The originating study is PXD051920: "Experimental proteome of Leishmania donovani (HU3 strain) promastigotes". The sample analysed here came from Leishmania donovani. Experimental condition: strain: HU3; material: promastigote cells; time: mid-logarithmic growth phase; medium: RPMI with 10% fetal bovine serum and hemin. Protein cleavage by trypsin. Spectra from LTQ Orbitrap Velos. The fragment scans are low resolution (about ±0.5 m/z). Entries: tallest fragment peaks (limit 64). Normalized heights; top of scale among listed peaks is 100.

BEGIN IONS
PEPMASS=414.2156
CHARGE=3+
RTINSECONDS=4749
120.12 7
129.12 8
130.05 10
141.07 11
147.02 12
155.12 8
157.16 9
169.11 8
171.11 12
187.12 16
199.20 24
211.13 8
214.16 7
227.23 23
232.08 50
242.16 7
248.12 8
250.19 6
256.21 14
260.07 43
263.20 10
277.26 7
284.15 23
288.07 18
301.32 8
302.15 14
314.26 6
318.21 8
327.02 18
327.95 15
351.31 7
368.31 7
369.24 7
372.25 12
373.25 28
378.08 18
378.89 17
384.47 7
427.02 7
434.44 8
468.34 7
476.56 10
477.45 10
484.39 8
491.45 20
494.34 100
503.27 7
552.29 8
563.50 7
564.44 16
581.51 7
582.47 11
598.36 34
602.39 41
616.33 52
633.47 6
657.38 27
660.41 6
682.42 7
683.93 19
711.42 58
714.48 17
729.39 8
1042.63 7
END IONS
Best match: C(cam)VIGEGMPLHK
Certainty: 0.99
Modified residues: carbamidomethylation on C1
Calculated mass: 1239.6104 Da
Intensity explained: 37%
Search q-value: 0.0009
Order not fixed by the main ion series: C1-V2, G4-E5
Explained peaks:
| m/z | ion |
|---|---|
| 129.12 | y1-H2O |
| 147.02 | y1 |
| 199.20 | y3²⁺ |
| 232.08 | a2 |
| 242.16 | b2-H2O |
| 260.07 | b2 |
| 284.15 | y2 |
| 373.25 | b3 |
| 491.45 | y9²⁺ |
| 494.34 | y4 |
| 616.33 | b6 |
| 682.42 | y6 |
| 729.39 | b7-H2O |